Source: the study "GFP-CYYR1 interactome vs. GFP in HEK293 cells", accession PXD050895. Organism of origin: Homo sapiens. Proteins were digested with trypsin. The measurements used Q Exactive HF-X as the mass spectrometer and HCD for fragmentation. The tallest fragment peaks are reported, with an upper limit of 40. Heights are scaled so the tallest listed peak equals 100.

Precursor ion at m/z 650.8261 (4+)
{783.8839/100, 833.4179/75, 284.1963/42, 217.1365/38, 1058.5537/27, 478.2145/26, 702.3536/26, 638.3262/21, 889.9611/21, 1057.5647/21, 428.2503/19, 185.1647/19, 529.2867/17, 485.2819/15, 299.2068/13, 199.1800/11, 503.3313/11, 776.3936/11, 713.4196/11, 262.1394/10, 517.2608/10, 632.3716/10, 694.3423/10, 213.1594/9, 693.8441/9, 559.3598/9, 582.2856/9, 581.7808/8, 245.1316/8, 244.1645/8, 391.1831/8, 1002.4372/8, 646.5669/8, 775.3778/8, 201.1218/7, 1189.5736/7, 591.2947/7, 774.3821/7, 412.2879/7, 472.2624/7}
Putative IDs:
#1 EAIHALSSSEDGGHIFCTLESLKR [about even]
Ions assigned: 503.3313 (y4); 632.3716 (y5); 646.5669 (precursor-NH3⁴⁺)